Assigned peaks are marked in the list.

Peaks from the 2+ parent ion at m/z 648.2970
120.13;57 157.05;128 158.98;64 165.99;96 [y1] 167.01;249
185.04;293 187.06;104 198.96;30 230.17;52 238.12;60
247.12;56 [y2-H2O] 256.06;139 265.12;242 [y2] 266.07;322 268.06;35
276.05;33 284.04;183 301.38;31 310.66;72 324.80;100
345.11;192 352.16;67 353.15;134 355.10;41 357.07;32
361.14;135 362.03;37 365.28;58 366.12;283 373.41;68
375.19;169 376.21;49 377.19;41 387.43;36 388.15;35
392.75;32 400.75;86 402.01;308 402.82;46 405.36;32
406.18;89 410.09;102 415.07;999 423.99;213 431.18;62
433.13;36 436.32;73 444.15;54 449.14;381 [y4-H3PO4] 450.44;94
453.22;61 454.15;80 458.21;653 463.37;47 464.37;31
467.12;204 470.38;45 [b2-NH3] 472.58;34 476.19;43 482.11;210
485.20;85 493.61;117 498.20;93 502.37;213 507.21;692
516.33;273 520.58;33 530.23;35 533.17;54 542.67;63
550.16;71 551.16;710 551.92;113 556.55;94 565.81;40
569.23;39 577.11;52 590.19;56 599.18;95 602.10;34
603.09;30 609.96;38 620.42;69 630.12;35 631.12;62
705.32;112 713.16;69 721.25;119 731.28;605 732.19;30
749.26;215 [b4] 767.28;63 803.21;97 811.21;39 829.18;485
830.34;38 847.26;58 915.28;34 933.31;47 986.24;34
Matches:
1) [TMT6plex]-TRYVS[Phospho]DVM[Oxidation]	strong
Mods: a TMT 6/10/11-plex tag on the N-terminus, phosphorylation on S5 and oxidation on M8
Chemical formula: C49[13C]4H88N12[15N]O20PS
Theoretical neutral mass: 1294.5831 Da
Mass error: -2.9 ppm
Explained intensity: 8%
Measured neutral mass: 1294.579 Da
Residues whose order the peaks leave open: T1-V4, S5-D6

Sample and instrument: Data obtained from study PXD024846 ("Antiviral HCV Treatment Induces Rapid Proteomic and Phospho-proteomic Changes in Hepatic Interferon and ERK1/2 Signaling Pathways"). Species of origin: Homo sapiens. Sample details: material: liver biopsy; clinical group: chronic hepatitis C virus infection; treatment: before and after direct-acting antiviral therapy mixed in TMT plex. Analysis was carried out on Orbitrap Fusion. The fragment scans are low resolution (about ±0.5 m/z).